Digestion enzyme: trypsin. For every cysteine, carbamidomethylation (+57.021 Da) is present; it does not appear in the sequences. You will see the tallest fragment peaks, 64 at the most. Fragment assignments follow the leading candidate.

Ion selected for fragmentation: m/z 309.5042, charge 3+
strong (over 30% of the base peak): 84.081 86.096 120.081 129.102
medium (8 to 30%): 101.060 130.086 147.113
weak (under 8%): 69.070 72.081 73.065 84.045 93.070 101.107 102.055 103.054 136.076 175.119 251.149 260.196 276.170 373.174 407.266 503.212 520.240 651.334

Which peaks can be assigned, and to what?
immonium E-H2O: 84.05
immonium K-NH3: 84.08
immonium L/I: 86.10
immonium K: 101.11
immonium E: 102.06
immonium F: 120.08
y1-H2O: 129.10
y1-NH3: 130.09
y1: 147.11
y2: 260.20
b2: 276.17
int(KED): 373.17
y3: 407.27
b4-NH3: 503.21
b4: 520.24
y5: 651.33

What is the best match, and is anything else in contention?
1) FKEDFIK	85%
2) FKEDFLK	5%
I/L variants: identical fragment masses.

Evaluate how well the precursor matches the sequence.
Expected m/z 309.5042; deviation -0.2 ppm.